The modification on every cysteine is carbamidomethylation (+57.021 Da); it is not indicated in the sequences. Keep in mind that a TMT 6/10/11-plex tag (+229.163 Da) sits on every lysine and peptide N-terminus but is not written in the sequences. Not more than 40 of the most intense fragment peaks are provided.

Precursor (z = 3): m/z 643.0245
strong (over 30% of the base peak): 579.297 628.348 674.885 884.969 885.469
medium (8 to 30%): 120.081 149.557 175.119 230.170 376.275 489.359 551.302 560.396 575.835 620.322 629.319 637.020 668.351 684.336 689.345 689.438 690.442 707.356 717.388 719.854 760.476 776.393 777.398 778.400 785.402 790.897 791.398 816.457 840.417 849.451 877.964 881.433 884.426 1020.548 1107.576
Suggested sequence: unidentified
Neutral mass: 1926.052 Da

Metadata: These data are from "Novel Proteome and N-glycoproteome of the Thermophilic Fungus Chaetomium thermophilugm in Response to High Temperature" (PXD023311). Species sampled: Thermochaetoides thermophila. The sample: strain: CGMCC 3.17990; material: mycelium; medium: CCM medium; time: 3 days growth; temperature: 30, 50 and 55 °C mixed in one TMT set; fraction: 1. Enzyme: trypsin. Instrument: Q Exactive Plus, HCD.